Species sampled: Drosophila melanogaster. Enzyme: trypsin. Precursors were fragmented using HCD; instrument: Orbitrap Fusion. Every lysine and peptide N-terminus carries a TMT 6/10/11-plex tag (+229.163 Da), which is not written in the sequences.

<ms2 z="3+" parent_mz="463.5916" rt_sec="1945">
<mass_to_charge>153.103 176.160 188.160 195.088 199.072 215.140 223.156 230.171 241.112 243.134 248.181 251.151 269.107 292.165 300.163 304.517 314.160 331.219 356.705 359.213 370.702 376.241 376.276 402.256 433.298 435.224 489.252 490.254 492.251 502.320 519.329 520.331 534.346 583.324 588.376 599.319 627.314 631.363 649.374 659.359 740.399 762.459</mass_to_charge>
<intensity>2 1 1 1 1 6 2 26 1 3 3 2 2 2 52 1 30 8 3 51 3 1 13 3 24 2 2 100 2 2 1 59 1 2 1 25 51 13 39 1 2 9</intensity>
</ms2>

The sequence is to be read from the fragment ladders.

The uncharged mass of the precursor at m/z 463.5916 (3+) is 1387.753 Da.

Here is the y series, read from the C-terminus and starting from water plus a proton (19.018):
y1 376.276: +357.258 = K(+229.16)
y2 433.298: +57.022 = G
y3 520.331: +87.033 = S
y4 649.374: +129.043 = E
y5 762.459: +113.085 = L/I
Delta (MH+ - last y): 626.30 = an unread stretch

From a start of one proton (1.007), the b ions read from the N-terminal end:
b1 359.213: +358.206 = E with the terminal +229.16
b2 490.254: +131.041 = M
b3 627.314: +137.060 = H
b4 740.399: +113.085 = L/I

Spectrum assigned to EMHLESGK (calc. 1387.754 Da). The steps do not tell L from I, so the letters chosen there are not shown by the ladders.

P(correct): 0.99
Peak labels: 490.25 b(2) | 520.33 y(3) | 627.31 b(3) | 359.21 b(1) | 649.37 y(4) | 314.16 b(3)(2+) | 230.17 tag ion | 599.32 a(3) | 433.30 y(2) | 631.36 y(4)-H2O | 376.28 y(1) | 762.46 y(5) | 331.22 a(1) | 215.14 internal LE-CO | 243.13 internal LE | 370.70 b(4)(2+) | 435.22 b(5)(2+) | 269.11 internal MH | 502.32 y(3)-H2O | 740.40 b(4) | 251.15 internal HL | 223.16 internal HL-CO | 241.11 internal MH-CO